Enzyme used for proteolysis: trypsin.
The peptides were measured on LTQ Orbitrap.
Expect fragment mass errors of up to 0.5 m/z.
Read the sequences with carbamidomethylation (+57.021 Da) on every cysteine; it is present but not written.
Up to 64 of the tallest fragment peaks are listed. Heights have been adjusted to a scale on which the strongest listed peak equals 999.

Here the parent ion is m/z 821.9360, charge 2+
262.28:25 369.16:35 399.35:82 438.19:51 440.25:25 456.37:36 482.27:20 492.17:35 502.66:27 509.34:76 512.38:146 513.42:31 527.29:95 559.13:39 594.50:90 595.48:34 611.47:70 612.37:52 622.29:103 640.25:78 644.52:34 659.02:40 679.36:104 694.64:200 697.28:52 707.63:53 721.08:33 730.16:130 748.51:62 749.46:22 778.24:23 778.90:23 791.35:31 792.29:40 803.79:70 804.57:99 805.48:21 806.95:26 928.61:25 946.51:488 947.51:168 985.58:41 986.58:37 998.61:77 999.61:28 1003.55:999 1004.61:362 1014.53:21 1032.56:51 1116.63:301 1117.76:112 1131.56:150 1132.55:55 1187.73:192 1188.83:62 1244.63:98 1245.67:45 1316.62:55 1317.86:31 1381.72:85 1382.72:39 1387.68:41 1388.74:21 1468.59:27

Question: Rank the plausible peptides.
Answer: SPAAEALGPTHVLHSR [99%]

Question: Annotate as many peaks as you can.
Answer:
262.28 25 y2
369.16 35 ?
399.35 82 y3
438.19 51 b5-18
440.25 25 ?
456.37 36 ?
482.27 20 ?
492.17 35 ?
502.66 27 ?
509.34 76 b6-18
512.38 146 y4
513.42 31 y4 iso1
527.29 95 b6
559.13 39 ?
594.50 90 y11(2+)
595.48 34 ?
611.47 70 y5
612.37 52 ?
622.29 103 b7-18
640.25 78 b7
644.52 34 ?
659.02 40 y12(2+)
679.36 104 b8-18
694.64 200 y13(2+)
697.28 52 b8
707.63 53 ?
721.08 33 ?
730.16 130 y14(2+)
748.51 62 y6
749.46 22 y6 iso1
778.24 23 ?
778.90 23 ?
791.35 31 ?
792.29 40 ?
803.79 70 ?
804.57 99 ?
805.48 21 ?
806.95 26 ?
928.61 25 y8-18
946.51 488 y8
947.51 168 y8 iso1
985.58 41 y9-18
986.58 37 ?
998.61 77 ?
999.61 28 ?
1003.55 999 y9
1004.61 362 y9 iso1
1014.53 21 b11-18
1032.56 51 b11
1116.63 301 y10
1117.76 112 y10 iso1
1131.56 150 b12
1132.55 55 b12 iso1
1187.73 192 y11
1188.83 62 y11 iso1
1244.63 98 b13
1245.67 45 b13 iso1
1316.62 55 y12
1317.86 31 ?
1381.72 85 b14
1382.72 39 b14 iso1
1387.68 41 y13
1388.74 21 y13 iso1
1468.59 27 ?

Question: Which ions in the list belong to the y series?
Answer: y2, y3, y4, y5, y6, y8, y9, y10, y11, y12, y13 and y14.

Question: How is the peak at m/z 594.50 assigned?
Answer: At m/z 594.50 the ion is y11(2+), which denotes the last 11 residues (ALGPTHVLHSR), charge 2+.